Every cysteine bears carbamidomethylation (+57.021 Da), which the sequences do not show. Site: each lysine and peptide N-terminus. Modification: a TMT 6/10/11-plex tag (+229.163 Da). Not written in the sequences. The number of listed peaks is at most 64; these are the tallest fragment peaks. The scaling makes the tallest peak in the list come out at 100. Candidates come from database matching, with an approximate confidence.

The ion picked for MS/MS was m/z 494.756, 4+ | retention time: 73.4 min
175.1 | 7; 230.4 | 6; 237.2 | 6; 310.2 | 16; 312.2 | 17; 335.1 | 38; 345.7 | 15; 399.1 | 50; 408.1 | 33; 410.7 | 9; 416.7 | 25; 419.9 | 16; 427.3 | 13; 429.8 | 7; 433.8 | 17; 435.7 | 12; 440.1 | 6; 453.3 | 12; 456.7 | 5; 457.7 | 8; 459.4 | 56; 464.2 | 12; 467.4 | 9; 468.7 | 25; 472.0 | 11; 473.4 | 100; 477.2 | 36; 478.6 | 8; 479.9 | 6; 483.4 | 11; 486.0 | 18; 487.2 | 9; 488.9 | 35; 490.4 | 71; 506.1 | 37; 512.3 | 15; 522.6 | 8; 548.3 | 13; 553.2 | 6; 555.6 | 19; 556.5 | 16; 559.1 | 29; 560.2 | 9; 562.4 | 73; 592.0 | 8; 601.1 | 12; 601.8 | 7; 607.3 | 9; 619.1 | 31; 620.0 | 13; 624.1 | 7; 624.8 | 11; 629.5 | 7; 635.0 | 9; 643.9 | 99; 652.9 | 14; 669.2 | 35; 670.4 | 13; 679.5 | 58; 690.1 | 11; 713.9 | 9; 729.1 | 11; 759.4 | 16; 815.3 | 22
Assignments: y1 = 175.1, y2 = 312.2, y3 = 459.4, y4 = 619.1, y4^2+ = 310.2, y5 = 690.1, y5^2+ = 345.7, y6^2+ = 427.3, y8^2+ = 512.3, y9^2+ = 555.6, y10^2+ = 624.8, y10^3+ = 416.7, y11^2+ = 652.9, y11^3+ = 435.7, y12^3+ = 473.4, b3 = 559.1, b6^2+ = 433.8, b7^2+ = 477.2, b8^2+ = 506.1, b9^2+ = 562.4, b10^2+ = 643.9, b11^2+ = 679.5, b12^2+ = 759.4, b10-H2O^2+ = 635.0, precursor-H2O^4+ = 490.4, b3 iso1 = 560.2, y4 iso1 = 620.0
Best match: SLELGHSGLYACFHR
ID confidence: 0.99
PTMs: only the fixed ones
Elemental formula: C85[13C]4H135N24[15N]O24S
Theoretical neutral mass: 1974.9937 Da
Matched intensity: 61%
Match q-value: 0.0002
Source protein: Ciliary neurotrophic factor receptor subunit alpha (Cntfr, O88507)
Observed mass: 1974.995 Da

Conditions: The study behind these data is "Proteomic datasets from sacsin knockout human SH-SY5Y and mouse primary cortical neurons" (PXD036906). The sample was prepared from Mus musculus. Proteins were proteolysed with trypsin. Fragmentation method: CID. Low-resolution MS/MS; allow 0.5 m/z on fragment masses.